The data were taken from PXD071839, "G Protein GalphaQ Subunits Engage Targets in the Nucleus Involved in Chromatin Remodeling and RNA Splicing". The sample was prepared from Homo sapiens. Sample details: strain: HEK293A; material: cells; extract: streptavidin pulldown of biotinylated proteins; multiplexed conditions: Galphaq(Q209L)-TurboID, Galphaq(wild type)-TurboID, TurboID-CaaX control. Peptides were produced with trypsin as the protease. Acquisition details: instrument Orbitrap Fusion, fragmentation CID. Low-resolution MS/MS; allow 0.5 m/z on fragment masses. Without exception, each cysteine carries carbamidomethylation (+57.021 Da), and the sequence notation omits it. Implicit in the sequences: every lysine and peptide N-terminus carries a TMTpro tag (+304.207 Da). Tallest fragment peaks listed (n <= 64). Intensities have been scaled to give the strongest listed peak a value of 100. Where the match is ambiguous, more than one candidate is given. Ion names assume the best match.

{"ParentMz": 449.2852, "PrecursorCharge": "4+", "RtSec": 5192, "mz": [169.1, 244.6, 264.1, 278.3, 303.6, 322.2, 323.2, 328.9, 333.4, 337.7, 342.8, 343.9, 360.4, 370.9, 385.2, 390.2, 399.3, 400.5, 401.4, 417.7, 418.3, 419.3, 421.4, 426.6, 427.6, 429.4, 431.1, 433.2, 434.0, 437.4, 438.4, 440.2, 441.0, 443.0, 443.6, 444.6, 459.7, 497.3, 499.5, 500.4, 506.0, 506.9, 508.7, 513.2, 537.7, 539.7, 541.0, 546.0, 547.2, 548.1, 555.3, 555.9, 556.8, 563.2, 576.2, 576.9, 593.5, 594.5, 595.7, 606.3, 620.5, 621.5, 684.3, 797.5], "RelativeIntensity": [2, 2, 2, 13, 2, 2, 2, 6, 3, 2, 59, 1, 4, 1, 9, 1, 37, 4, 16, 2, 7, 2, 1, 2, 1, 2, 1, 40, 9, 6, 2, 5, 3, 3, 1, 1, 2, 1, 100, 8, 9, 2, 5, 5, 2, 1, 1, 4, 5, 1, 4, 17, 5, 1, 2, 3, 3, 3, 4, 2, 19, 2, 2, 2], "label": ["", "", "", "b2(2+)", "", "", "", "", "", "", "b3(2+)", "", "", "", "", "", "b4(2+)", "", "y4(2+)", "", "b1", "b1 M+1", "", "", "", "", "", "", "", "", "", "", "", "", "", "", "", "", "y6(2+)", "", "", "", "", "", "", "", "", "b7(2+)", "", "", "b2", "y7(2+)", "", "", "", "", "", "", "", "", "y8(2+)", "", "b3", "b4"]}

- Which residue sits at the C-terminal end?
  R, arginine.

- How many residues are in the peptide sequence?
  10 amino acid residues.

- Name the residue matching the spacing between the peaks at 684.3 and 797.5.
  The peaks are 113.2 apart, matching leucine or isoleucine (L/I) with residue mass 113.1.

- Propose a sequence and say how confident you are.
  LHELPVPKPR 99%

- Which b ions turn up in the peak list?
  b1, b2, b3, b4 and b7.